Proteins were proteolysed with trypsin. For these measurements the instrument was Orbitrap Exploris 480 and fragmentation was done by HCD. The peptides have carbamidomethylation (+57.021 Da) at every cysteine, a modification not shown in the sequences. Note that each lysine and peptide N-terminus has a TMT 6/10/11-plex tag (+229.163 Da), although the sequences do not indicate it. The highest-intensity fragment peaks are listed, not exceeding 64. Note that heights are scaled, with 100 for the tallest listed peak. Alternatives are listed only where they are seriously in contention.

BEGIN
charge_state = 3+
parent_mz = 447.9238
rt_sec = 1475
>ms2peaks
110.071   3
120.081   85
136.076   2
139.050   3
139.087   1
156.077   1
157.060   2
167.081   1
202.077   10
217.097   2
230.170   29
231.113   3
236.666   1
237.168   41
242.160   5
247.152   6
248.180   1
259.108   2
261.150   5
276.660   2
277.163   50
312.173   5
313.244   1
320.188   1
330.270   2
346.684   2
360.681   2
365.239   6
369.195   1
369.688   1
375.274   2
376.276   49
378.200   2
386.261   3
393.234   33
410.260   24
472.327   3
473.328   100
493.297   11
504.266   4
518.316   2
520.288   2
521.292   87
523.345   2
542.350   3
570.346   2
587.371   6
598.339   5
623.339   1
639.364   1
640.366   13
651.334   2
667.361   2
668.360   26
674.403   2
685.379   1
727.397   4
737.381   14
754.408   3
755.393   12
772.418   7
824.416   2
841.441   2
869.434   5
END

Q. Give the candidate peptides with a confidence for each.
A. YQFSNPK [firm]

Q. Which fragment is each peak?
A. y(1) +K (376.276), y(2) +P (473.328), y(2)++ (237.168), y(3) +N (587.371), y(4) +S (674.403), b(1) +Y (393.234), b(2) +Q (521.292), b(3) +F (668.360), b(4) +S (755.393), b(5) +N (869.434), y(3)-NH3 (570.346), b(2)-NH3 (504.266), b(3)-NH3 (651.334), b(4)-H2O (737.381), a(1) (365.239), a(2) (493.297), a(3) (640.366), a(4) (727.397), a(5) (841.441), immonium F (120.081), immonium Y (136.076), intact tag (230.170)